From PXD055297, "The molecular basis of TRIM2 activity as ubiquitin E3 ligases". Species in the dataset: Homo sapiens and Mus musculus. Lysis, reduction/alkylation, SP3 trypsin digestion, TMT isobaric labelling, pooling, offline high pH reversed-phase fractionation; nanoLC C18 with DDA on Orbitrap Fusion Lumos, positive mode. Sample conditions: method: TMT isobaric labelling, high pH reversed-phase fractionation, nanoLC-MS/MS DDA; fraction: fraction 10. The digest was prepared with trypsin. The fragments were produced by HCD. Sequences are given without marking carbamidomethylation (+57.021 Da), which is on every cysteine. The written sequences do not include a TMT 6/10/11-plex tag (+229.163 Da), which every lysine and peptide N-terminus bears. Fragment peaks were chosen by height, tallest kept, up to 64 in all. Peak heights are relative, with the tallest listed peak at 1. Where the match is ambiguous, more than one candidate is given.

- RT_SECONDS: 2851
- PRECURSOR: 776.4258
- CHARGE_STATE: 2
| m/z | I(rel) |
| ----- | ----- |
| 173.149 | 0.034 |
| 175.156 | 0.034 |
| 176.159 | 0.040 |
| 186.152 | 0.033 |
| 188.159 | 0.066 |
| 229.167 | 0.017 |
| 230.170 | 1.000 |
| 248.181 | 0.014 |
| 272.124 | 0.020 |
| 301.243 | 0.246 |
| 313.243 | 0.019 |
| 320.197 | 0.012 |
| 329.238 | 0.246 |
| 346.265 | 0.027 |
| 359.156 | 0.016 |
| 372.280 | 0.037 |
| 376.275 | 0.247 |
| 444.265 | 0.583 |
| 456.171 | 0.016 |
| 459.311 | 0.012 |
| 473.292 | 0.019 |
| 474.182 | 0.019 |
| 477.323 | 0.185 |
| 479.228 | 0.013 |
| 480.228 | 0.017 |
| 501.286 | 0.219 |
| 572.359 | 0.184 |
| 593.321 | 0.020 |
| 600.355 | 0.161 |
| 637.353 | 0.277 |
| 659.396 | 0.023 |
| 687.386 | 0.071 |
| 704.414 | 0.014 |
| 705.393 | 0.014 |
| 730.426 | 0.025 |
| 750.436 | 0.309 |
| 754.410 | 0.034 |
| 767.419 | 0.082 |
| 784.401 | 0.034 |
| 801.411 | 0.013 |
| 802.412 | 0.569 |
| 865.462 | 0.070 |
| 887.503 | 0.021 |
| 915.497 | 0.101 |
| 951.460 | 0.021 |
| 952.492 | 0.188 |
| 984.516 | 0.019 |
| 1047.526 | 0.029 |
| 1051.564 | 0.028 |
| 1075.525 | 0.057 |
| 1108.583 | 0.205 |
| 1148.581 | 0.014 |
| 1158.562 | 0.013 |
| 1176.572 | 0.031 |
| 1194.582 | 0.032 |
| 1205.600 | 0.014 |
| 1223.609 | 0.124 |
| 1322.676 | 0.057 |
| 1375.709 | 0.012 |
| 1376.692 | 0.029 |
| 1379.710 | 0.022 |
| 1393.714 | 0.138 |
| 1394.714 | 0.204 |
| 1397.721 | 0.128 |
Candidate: VDGVSDICTK, very high
Elemental formula: C60[13C]8H116N14[15N]2O22S; Monoisotopic mass: 1550.8380 Da; Error: -0.6 ppm; Backbone bonds with an ion: 9 of 9
Ion assignments: cleaved tag (230.170), internal DGV (272.124), a1 (301.243), b1 (329.238), internal DGVS (359.156), y1 (376.275), b2 (444.265), y2-H2O (459.311), a3 (473.292), y2 (477.323), b3 (501.286), a4 (572.359), b4 (600.355), y3 (637.353), a5 (659.396), b5 (687.386), y4 (750.436), precursor-H2O^2 (767.419), b6-H2O (784.401), b6 (802.412), y5 (865.462), a7 (887.503), b7 (915.497), y6 (952.492), a8 (1047.526), y7 (1051.564), b8 (1075.525), y8 (1108.583), a9 (1148.581), b9-H2O (1158.562), b9 (1176.572), y9-H2O (1205.600), y9 (1223.609)